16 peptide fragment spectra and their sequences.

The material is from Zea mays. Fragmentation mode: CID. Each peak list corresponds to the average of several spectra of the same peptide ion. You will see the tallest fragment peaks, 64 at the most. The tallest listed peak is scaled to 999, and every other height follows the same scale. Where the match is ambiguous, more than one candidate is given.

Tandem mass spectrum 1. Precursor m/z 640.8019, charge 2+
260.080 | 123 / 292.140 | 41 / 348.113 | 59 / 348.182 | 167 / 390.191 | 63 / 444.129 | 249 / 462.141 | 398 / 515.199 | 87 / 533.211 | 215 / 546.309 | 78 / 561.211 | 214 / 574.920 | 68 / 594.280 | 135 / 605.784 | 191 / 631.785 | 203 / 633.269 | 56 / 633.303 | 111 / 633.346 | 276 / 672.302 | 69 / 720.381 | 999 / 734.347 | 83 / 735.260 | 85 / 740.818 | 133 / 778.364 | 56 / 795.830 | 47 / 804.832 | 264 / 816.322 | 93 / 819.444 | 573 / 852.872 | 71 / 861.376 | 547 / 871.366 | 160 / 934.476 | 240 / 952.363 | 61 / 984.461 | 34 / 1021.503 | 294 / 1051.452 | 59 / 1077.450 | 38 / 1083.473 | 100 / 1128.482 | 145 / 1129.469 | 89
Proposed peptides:
1. SGDSN[+0.9840]VSSVVSGGK (confidence 0.99)
Share of listed intensity explained: 61%
Backbone bonds with an ion: 8 of 13
Ions assigned: b3 at 260.080; y4 at 348.182; b5-H2O at 444.129; b5 at 462.141; a6 at 533.211; y6 at 546.309; b6 at 561.211; precursor-H2O(2+) at 631.785; y7 at 633.346; y8 at 720.381; b8 at 735.260; b9-H2O at 816.322; y9 at 819.444; y10 at 934.476; y11 at 1021.503; b12 at 1077.450

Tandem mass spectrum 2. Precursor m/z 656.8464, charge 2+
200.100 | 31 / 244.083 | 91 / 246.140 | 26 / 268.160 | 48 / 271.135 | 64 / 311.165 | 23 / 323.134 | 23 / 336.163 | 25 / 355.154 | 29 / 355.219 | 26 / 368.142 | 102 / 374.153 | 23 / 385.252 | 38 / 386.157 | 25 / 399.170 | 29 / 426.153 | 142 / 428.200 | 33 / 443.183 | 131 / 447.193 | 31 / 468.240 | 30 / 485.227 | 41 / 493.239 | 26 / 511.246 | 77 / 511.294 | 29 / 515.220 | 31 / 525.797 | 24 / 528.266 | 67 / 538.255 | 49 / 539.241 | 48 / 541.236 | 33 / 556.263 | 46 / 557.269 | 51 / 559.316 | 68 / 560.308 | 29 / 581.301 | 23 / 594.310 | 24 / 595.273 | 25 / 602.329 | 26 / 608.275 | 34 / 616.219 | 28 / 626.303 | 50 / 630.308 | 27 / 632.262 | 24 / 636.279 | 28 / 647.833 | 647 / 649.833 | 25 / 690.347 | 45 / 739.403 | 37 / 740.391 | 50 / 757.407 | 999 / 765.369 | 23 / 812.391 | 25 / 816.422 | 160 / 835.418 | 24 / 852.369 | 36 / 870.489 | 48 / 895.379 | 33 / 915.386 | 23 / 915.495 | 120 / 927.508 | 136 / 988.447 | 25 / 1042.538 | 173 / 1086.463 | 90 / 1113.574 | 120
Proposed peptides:
1. QAAN[+0.9840]GIPTSSLPR (confidence 0.99)
Share of listed intensity explained: 64%
Backbone bonds with an ion: 7 of 12
Ions assigned: b2 at 200.100; internal GIP at 268.160; b3 at 271.135; y3 at 385.252; b4 at 386.157; b5-NH3 at 426.153; b5 at 443.183; a6 at 528.266; b6-H2O at 538.255; b6-NH3 at 539.241; b6 at 556.263; y5 at 559.316; b7-NH3 at 636.279; precursor-H2O(2+) at 647.833; y7-H2O at 739.403; y7-NH3 at 740.391; y7 at 757.407; y8 at 870.489; y9 at 927.508; y10 at 1042.538; y11 at 1113.574

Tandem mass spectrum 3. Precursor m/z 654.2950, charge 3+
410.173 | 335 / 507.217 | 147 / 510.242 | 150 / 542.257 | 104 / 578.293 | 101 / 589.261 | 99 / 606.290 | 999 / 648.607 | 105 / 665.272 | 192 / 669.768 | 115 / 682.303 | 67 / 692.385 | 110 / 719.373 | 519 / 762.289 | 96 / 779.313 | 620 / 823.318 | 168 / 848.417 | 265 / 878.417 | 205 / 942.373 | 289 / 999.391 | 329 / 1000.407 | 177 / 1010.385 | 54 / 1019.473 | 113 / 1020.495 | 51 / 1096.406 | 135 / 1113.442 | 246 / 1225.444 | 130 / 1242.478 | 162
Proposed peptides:
1. SHNAPVLENGYNEEEMK (confidence 0.99)
Share of listed intensity explained: 85%
Backbone bonds with an ion: 8 of 16
Ions assigned: b4 at 410.173; b10(2+) at 510.242; a6 at 578.293; b6-NH3 at 589.261; b6 at 606.290; precursor-NH3(3+) at 648.607; y5 at 665.272; y11-NH3(2+) at 669.768; b7 at 719.373; y6-NH3 at 762.289; y6 at 779.313; b8 at 848.417; y7 at 942.373; y8 at 999.391; y8 iso1 at 1000.407; b10 at 1019.473; y9-NH3 at 1096.406; y9 at 1113.442; y10-NH3 at 1225.444; y10 at 1242.478

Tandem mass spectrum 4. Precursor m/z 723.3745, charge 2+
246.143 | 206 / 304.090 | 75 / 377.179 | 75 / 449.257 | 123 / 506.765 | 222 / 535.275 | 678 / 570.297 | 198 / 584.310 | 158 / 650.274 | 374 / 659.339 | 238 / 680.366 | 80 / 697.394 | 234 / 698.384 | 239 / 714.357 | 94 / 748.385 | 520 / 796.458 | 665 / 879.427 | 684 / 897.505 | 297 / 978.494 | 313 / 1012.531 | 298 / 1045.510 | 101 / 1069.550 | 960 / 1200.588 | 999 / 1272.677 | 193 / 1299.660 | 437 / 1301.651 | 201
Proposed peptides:
1. RGLQELVTDGMVQ (confidence 0.99)
Share of listed intensity explained: 69%
Backbone bonds with an ion: 8 of 12
Ions assigned: y2 at 246.143; internal DGM at 304.090; y3 at 377.179; b8(2+) at 449.257; b9(2+) at 506.765; b10(2+) at 535.275; b5 at 584.310; y6 at 650.274; b6-NH3 at 680.366; b6 at 697.394; precursor-H2O(2+) at 714.357; b7 at 796.458; b8 at 897.505; b9 at 1012.531; b10 at 1069.550; b11 at 1200.588; b12 at 1299.660

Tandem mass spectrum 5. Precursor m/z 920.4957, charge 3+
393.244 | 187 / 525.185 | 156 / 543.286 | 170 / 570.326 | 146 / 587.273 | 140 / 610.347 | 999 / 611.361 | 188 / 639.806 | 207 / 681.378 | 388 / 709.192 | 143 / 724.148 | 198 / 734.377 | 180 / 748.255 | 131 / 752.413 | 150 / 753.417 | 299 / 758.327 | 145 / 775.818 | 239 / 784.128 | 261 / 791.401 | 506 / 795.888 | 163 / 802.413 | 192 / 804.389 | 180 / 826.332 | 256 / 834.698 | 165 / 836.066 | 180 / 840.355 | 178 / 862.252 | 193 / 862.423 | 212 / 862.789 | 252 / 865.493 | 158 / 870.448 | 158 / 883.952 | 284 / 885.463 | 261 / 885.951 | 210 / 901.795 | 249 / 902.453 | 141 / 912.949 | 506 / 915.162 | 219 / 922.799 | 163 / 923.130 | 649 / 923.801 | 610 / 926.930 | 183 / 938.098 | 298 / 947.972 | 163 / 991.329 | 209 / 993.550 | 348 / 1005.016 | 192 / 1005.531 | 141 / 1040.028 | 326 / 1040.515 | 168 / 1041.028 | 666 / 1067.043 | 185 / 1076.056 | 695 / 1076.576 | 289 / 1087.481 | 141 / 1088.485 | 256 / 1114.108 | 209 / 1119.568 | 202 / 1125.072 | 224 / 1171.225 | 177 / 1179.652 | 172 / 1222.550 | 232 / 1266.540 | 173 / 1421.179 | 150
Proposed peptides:
1. SSGKPLKPAVANSDDLWGAIAAPPPATK (confidence 0.90)
Share of listed intensity explained: 25%
Backbone bonds with an ion: 9 of 27
Ions assigned: b6 at 570.326; y6 at 610.347; y6 iso1 at 611.361; y7 at 681.378; b15(2+) at 734.377; y8 at 752.413; y17(2+) at 862.423; y9 at 865.493; b17(2+) at 883.952; b19(2+) at 947.972; y11 at 993.550; b21(2+) at 1040.028; b21(2+) iso1 at 1040.515; b22-NH3(2+) at 1067.043; y12 at 1179.652

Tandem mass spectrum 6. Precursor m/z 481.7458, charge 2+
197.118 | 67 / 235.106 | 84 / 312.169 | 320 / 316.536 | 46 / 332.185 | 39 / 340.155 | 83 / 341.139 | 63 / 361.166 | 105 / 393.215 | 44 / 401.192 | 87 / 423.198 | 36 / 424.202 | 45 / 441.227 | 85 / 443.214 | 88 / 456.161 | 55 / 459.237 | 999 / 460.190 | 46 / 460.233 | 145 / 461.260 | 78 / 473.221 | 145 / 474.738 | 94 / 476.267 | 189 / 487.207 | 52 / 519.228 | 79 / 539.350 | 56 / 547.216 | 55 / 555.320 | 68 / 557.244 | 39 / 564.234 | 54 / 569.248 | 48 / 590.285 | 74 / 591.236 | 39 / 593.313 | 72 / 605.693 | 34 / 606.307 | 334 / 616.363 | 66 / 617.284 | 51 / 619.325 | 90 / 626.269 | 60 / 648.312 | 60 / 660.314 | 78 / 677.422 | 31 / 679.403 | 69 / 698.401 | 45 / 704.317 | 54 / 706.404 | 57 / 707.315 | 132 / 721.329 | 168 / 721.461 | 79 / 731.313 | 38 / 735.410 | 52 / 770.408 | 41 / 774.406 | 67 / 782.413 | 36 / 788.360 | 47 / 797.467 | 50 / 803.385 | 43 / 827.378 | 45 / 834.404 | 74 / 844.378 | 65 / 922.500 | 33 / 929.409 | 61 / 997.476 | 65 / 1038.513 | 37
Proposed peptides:
1. QLDFFHR (confidence 0.99)
Share of listed intensity explained: 45%
Backbone bonds with an ion: 6 of 6
Ions assigned: y2 at 312.169; y5(2+) at 361.166; y3-H2O at 441.227; y3 at 459.237; y3 iso1 at 460.233; precursor-NH3(2+) at 473.221; b4-NH3 at 487.207; internal DFFH at 547.216; y4 at 606.307; y5-NH3 at 704.317; y5 at 721.329; b6 at 788.360; y6 at 834.404

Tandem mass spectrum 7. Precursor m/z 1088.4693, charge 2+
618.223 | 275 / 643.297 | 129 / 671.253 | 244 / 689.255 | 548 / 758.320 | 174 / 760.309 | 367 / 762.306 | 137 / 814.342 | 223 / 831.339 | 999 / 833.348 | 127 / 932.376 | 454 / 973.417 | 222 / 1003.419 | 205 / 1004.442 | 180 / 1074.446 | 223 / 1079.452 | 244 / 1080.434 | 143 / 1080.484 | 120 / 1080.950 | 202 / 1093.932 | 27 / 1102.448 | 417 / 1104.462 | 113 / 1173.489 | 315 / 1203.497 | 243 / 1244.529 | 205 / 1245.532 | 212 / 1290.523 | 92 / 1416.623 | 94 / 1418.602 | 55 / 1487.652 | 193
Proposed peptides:
1. SADASGEAAATAAESQDDSFFK (confidence 0.99)
Share of listed intensity explained: 82%
Backbone bonds with an ion: 11 of 21
Ions assigned: b7 at 618.223; y5 at 643.297; b8-H2O at 671.253; b8 at 689.255; y6 at 758.320; b9 at 760.309; b10 at 831.339; b11 at 932.376; y8 at 973.417; b12 at 1003.419; b13 at 1074.446; precursor-H2O(2+) at 1079.452; y9 at 1102.448; y10 at 1173.489; b14 at 1203.497; y11 at 1244.529; y11 iso1 at 1245.532; b15 at 1290.523; y13 at 1416.623; b16 at 1418.602; y14 at 1487.652

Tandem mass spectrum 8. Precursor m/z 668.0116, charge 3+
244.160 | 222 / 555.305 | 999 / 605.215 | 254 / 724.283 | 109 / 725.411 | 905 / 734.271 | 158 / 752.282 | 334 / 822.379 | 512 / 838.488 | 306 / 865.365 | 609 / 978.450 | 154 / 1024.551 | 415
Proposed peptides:
1. TDVC[+57.0215]EFLIGELGLPVDPK (confidence 0.90)
Share of listed intensity explained: 90%
Backbone bonds with an ion: 8 of 17
Ions assigned: y2 at 244.160; y5 at 555.305; b5 at 605.215; a6 at 724.283; y7 at 725.411; b6-H2O at 734.271; b6 at 752.282; y8 at 838.488; b7 at 865.365; b8 at 978.450; y10 at 1024.551

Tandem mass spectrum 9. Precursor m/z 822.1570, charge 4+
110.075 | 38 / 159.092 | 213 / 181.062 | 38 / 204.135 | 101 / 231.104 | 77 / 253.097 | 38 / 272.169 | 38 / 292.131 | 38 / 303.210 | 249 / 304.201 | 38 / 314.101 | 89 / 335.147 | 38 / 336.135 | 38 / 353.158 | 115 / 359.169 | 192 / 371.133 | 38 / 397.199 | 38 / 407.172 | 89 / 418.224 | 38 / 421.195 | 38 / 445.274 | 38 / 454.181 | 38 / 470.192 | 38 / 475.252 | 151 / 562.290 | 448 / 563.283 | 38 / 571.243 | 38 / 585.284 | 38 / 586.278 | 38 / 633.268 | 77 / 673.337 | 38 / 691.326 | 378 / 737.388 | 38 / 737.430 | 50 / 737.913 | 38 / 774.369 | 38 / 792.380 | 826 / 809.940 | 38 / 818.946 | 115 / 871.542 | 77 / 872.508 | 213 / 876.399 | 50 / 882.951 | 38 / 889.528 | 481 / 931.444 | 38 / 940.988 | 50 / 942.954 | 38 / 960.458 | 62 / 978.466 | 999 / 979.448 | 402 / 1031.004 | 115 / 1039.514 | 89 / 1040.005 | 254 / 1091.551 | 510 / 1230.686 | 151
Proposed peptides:
1. QSHPVKLVPFNPEYQDESVLWTESGDVGK (confidence 0.99)
Share of listed intensity explained: 79%
Backbone bonds with an ion: 14 of 28
Ions assigned: imm. W at 159.092; y2 at 204.135; internal YQ at 292.131; y3 at 303.210; b3-H2O at 335.147; b3-NH3 at 336.135; b3 at 353.158; internal PFN at 359.169; y4 at 418.224; b8(2+) at 445.274; y5 at 475.252; y6 at 562.290; y7-H2O at 673.337; y7 at 691.326; b13(2+) at 737.388; y8-H2O at 774.369; y8 at 792.380; b14-H2O(2+) at 809.940; b14(2+) at 818.946; b8-H2O at 871.542; b8-NH3 at 872.508; b15(2+) at 882.951; b8 at 889.528; b16-H2O(2+) at 931.444; y9-H2O at 960.458; y9 at 978.466; b18-H2O(2+) at 1039.514; b18-NH3(2+) at 1040.005; y10 at 1091.551; b11-NH3 at 1230.686

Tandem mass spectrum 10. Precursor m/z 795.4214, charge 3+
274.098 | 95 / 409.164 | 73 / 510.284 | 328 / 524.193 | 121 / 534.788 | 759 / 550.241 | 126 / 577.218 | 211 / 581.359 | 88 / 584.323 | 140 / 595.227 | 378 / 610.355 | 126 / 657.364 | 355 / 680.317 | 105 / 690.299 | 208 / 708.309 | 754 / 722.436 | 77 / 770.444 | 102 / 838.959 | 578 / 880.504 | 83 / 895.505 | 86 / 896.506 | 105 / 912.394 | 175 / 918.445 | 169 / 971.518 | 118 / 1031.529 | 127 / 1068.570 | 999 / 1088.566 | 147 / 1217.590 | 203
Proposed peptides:
1. SADYSAIPLLGEVPSNLPVQWK (confidence 0.99)
Share of listed intensity explained: 85%
Backbone bonds with an ion: 11 of 21
Ions assigned: b3 at 274.098; internal PLLGE at 510.284; b5 at 524.193; y9(2+) at 534.788; b6-H2O at 577.218; y10(2+) at 584.323; b6 at 595.227; y5 at 657.364; a7 at 680.317; b7-H2O at 690.299; b7 at 708.309; y6 at 770.444; y15(2+) at 838.959; y16(2+) at 895.505; b9 at 918.445; y8 at 971.518; b10 at 1031.529; y9 at 1068.570; b12 at 1217.590

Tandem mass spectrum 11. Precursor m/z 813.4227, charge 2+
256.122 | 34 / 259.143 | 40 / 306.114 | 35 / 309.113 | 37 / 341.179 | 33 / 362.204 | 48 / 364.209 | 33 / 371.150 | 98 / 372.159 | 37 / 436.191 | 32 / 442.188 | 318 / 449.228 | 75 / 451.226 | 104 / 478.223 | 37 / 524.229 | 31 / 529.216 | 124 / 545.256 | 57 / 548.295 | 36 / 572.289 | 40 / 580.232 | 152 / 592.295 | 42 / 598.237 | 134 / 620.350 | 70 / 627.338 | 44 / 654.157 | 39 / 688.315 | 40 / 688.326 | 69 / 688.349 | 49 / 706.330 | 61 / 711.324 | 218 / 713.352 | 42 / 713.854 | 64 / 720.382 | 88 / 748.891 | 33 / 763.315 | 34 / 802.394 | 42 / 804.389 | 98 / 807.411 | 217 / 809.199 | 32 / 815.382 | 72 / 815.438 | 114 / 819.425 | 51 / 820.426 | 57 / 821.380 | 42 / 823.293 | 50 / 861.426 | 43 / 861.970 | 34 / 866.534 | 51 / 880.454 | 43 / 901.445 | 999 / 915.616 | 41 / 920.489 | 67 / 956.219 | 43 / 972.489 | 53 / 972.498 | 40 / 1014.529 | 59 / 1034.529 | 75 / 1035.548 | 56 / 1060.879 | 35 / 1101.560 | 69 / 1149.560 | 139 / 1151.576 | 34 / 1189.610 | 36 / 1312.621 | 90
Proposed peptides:
1. SIIYDNLSTAVSSQK (confidence 0.99)
Share of listed intensity explained: 26%
Backbone bonds with an ion: 10 of 14
Ions assigned: y3 at 362.204; y4 at 449.228; y5 at 548.295; b5 at 592.295; b6-H2O at 688.326; b6 at 706.330; y13(2+) at 713.352; y13(2+) iso1 at 713.854; y7 at 720.382; b7-NH3 at 802.394; precursor-H2O(2+) at 804.389; y8 at 807.411; b7 at 819.425; y9 at 920.489; y10 at 1034.529; y10 iso1 at 1035.548; y11 at 1149.560; y12 at 1312.621

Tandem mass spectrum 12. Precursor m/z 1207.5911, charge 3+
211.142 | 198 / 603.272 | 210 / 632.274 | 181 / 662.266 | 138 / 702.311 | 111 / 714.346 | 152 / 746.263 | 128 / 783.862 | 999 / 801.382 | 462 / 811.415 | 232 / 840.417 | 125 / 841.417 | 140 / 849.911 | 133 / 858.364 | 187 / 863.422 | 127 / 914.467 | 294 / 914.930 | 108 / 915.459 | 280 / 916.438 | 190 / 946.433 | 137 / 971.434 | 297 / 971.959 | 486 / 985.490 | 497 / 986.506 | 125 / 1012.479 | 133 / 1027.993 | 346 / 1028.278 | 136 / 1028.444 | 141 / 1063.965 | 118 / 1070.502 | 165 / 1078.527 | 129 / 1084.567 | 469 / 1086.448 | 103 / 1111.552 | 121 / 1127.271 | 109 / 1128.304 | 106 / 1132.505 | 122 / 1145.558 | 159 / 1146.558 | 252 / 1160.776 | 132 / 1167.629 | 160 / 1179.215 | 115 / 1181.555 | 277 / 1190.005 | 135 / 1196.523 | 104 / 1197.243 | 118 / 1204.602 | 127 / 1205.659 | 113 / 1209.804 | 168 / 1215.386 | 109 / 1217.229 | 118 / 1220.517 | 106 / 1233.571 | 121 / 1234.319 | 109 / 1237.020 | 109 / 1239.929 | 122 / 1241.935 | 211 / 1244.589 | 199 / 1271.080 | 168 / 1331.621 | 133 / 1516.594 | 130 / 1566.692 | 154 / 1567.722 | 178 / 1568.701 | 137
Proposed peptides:
1. QC[+57.0215]ITQAVLAVC[+57.0215]SPGDEVLIPAPYWVSYPEMAR (confidence 0.90)
Share of listed intensity explained: 37%
Backbone bonds with an ion: 11 of 31
Ions assigned: y5 at 603.272; b6 at 702.311; internal PAPYWV at 714.346; y13(2+) at 783.862; b7 at 801.382; y14(2+) at 840.417; b8 at 914.467; b8 iso1 at 915.459; b9 at 985.490; b9 iso1 at 986.506; b10 at 1084.567; y30(3+) at 1111.552; y20(2+) at 1145.558; b11 at 1244.589; b12 at 1331.621; y13 at 1566.692

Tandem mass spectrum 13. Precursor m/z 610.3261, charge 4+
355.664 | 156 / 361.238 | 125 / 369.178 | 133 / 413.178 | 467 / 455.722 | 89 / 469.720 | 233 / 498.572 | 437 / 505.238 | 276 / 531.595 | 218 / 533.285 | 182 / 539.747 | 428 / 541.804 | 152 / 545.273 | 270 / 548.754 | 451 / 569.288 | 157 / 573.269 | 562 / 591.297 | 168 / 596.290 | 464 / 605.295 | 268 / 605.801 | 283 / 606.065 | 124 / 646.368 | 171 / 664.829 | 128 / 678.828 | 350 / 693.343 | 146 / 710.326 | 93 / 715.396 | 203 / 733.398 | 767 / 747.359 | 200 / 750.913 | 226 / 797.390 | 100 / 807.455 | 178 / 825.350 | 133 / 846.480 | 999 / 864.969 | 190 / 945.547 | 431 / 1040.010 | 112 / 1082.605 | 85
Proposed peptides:
1. RPDGFHDLASLFHVISLGDTIK (confidence 0.99)
Share of listed intensity explained: 94%
Backbone bonds with an ion: 15 of 21
Ions assigned: b6(2+) at 355.664; y3 at 361.238; b3 at 369.178; b7(2+) at 413.178; b8(2+) at 469.720; b13(3+) at 498.572; b9(2+) at 505.238; b14(3+) at 531.595; y5 at 533.285; b10-H2O(2+) at 539.747; y10(2+) at 541.804; a5 at 545.273; b10(2+) at 548.754; b15(3+) at 569.288; b5 at 573.269; b11-H2O(2+) at 596.290; b11(2+) at 605.295; b11(2+) iso1 at 605.801; precursor-NH3(4+) at 606.065; y6 at 646.368; b12(2+) at 678.828; b19(3+) at 693.343; b6 at 710.326; y13(2+) at 715.396; y7 at 733.398; b13(2+) at 747.359; y14(2+) at 750.913; y15(2+) at 807.455; b7 at 825.350; y8 at 846.480; y16(2+) at 864.969; y9 at 945.547; y10 at 1082.605

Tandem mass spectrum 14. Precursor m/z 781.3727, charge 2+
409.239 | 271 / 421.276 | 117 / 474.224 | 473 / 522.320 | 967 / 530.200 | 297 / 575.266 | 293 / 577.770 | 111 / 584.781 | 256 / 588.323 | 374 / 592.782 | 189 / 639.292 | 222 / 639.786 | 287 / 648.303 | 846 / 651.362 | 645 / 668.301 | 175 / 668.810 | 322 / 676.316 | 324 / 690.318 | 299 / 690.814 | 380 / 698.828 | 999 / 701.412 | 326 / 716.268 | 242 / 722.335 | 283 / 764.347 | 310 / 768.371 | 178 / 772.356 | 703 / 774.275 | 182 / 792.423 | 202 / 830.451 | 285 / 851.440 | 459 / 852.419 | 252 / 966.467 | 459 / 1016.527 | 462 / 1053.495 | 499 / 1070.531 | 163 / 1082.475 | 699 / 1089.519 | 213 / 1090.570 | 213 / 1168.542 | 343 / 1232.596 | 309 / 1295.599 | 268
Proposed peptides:
1. TPPLIEEADSNQTF (confidence 0.99)
Share of listed intensity explained: 29%
Backbone bonds with an ion: 7 of 13
Ions assigned: b4 at 409.239; internal PPLI at 421.276; b5 at 522.320; b6 at 651.362; precursor-H2O(2+) at 772.356; b8 at 851.440; b9 at 966.467; b10 at 1053.495; b12 at 1295.599

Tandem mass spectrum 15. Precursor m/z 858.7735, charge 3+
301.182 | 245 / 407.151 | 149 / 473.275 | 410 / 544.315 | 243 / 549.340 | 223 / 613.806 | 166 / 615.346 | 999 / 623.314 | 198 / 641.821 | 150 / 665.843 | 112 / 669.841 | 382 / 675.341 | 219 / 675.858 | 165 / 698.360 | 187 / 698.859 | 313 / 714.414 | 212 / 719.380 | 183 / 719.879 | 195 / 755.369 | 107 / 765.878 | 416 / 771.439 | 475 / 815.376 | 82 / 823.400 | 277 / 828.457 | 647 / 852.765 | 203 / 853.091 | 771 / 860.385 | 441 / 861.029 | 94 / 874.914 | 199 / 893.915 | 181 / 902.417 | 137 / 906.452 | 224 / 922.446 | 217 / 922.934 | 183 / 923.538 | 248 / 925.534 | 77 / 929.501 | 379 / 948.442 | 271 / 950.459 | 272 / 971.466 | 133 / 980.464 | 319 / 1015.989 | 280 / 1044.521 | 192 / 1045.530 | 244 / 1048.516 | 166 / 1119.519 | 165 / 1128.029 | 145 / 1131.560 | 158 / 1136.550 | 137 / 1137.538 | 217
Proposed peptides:
1. RPPVVLFNFGDSNSDTGGVAAAGGIR (confidence 0.90)
Share of listed intensity explained: 58%
Backbone bonds with an ion: 12 of 25
Ions assigned: internal FGDS at 407.151; y5 at 473.275; y6 at 544.315; b5 at 549.340; y7 at 615.346; y14(2+) at 623.314; y8 at 714.414; b14(2+) at 765.878; y9 at 771.439; b15(2+) at 823.400; y10 at 828.457; precursor-H2O(3+) at 852.765; precursor-NH3(3+) at 853.091; b17-NH3(2+) at 893.915; b17(2+) at 902.417; b8 at 923.538; y11 at 929.501; b19-H2O(2+) at 971.466; b19(2+) at 980.464; b20(2+) at 1015.989; y12 at 1044.521; y12 iso1 at 1045.530; y13 at 1131.560

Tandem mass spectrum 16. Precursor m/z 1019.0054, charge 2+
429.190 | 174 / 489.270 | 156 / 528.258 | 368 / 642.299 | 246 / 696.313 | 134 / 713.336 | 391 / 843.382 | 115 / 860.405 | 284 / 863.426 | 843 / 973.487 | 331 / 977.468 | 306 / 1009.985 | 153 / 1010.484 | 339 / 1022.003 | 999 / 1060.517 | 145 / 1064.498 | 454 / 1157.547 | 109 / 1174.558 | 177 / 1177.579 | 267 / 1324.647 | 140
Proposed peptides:
1. TPTEVNAFLSNPGGYATAAR (confidence 0.90)
Share of listed intensity explained: 82%
Backbone bonds with an ion: 9 of 19
Ions assigned: b4 at 429.190; y5 at 489.270; b5 at 528.258; b6 at 642.299; b7-NH3 at 696.313; b7 at 713.336; b8-NH3 at 843.382; b8 at 860.405; y9 at 863.426; b9 at 973.487; y10 at 977.468; precursor-H2O(2+) at 1009.985; precursor-NH3(2+) at 1010.484; b10 at 1060.517; y11 at 1064.498; b11 at 1174.558; y12 at 1177.579; y13 at 1324.647